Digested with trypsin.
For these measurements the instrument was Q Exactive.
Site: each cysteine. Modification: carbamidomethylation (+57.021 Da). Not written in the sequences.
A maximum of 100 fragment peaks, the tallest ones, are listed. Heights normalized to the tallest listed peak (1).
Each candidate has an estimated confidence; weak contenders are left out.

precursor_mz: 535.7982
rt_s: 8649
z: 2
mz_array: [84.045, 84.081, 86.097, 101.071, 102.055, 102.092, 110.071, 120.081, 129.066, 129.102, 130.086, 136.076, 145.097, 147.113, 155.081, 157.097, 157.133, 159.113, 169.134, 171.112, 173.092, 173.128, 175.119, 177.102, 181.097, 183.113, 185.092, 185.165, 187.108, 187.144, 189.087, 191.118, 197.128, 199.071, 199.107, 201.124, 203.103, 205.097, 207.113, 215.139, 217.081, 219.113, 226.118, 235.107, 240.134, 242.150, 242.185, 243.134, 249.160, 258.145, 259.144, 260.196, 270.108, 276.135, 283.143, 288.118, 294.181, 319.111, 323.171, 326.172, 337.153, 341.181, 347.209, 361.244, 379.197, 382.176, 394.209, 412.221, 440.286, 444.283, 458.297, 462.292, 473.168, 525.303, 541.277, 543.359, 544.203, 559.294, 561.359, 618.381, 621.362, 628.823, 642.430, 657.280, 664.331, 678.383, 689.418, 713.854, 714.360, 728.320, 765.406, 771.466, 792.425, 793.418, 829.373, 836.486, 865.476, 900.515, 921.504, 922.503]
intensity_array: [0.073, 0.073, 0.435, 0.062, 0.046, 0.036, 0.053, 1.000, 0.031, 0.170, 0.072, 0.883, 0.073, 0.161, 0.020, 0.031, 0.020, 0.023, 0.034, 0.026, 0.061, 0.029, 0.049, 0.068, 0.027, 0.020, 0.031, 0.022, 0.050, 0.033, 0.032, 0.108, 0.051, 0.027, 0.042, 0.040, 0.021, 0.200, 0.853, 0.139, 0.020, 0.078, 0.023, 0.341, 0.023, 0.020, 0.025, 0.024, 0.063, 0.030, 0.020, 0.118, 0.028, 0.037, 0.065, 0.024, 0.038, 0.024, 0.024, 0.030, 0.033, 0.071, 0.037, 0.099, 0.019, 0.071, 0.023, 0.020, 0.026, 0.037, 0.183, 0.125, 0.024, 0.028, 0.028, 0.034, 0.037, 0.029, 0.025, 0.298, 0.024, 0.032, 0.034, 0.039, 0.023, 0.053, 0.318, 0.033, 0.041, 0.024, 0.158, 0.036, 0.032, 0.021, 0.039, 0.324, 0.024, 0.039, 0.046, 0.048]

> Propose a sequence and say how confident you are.
AYFAGVTTLK, 99%

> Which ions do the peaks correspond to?
ion	m/z
imm. K-NH3	84.08
imm. L/I	86.10
internal-AG-CO	101.07
imm. F	120.08
internal-AG	129.07
y1-H2O	129.10
y1-NH3	130.09
imm. Y	136.08
y1	147.11
internal-GV	157.10
internal-VT-CO	173.13
internal-VT-H2O	183.11
internal-TT-H2O	185.09
internal-TL-CO	187.14
internal-FA-CO	191.12
internal-TL-H2O	197.13
internal-VT	201.12
internal-TT	203.10
a2	207.11
internal-TL	215.14
internal-FA	219.11
b2	235.11
internal-GVT-H2O	240.13
y2-H2O	242.19
internal-GVT	258.15
y2	260.20
internal-FAG	276.14
y3	361.24
b3	382.18
y4-H2O	444.28
y4	462.29
y5	561.36
y6	618.38
y7	689.42
y8	836.49
Likely interfering peptide: FGVSGYPTLK [z=2] - b2 205.10, y4 458.30, y5 621.36, y6 678.38, y9 921.50